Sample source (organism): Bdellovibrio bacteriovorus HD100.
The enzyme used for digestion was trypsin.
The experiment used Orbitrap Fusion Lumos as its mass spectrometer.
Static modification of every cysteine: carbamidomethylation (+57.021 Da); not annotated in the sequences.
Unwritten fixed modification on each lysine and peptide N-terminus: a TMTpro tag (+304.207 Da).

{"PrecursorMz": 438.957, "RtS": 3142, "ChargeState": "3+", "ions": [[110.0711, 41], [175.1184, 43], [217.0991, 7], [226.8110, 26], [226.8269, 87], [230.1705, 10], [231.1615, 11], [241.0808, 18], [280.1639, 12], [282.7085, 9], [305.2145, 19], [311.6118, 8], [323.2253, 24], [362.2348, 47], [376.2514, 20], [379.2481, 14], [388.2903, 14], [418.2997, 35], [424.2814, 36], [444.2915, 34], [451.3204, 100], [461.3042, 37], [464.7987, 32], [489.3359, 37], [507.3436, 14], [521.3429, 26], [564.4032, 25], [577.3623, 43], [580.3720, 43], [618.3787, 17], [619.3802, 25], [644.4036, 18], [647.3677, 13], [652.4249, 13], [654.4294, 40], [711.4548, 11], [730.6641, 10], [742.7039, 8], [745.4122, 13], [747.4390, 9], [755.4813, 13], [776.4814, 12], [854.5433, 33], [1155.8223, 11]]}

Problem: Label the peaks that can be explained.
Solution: 175.1184 (y1); 231.1615 (b1²⁺); 305.2145 (cleaved tag); 444.2915 (y4); 464.7987 (b6²⁺); 521.3429 (b7²⁺); 644.4036 (b3-NH3); 654.4294 (y6); 755.4813 (y7); 854.5433 (y8)

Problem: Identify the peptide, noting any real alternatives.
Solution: RVTPIGIVR
How sure: high